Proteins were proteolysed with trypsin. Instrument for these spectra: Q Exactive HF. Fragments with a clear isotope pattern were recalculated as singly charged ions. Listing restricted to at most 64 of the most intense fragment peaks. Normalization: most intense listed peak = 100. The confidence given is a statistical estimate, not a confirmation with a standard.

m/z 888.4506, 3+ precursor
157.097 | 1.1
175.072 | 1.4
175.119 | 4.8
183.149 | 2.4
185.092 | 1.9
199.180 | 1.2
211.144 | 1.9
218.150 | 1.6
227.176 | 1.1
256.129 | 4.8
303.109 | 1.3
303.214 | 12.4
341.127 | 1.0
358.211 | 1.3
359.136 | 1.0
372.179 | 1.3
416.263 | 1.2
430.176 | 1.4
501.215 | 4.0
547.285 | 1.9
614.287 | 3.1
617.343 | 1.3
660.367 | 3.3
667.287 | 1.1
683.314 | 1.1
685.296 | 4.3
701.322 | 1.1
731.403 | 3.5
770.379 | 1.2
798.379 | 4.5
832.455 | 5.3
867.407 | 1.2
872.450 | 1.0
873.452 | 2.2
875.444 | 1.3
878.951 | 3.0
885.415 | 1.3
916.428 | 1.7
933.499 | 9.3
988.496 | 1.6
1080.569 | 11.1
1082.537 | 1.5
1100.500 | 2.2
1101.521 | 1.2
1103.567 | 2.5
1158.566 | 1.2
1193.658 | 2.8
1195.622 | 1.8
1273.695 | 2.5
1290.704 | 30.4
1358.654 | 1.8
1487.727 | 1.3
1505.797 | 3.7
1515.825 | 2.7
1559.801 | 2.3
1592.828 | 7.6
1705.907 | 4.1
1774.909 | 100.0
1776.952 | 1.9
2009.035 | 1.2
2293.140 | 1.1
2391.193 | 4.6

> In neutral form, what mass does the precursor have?
2662.330 Da, obtained as 3 × (m/z − 1.00728).

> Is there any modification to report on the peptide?
Yes, as follows: carbamidomethylation on C8.

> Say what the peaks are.
175.119 y1 | 303.214 y2 | 547.285 y4 | 660.367 y5 | 731.403 y6 | 832.455 y7 | 933.499 y8 | 1080.569 y9 | 1193.658 y10 | 1290.704 y11 | 1505.797 y13 | 1592.828 y14 | 1705.907 y15 | 1776.952 y16 | 1103.567 y20²⁺ | 2293.140 y21 | 1195.622 y22²⁺ | 175.072 b2 | 1273.695 y11-NH3 | 256.129 b3-H2O | 157.097 int(PS-CO) | 183.149 int(PL-CO) | 185.092 int(PS) | 211.144 int(PL) | 341.127 int(PTC[Carbamidomethyl]-H2O) | 358.211 int(PLF) | 359.136 int(PTC[Carbamidomethyl]) | 430.176 int(PTC[Carbamidomethyl]A) | 501.215 int(PTC[Carbamidomethyl]AA)

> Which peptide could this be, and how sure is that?
SSVPSPTC[Carbamidomethyl]AALSSQPLFTTALEDKR, confident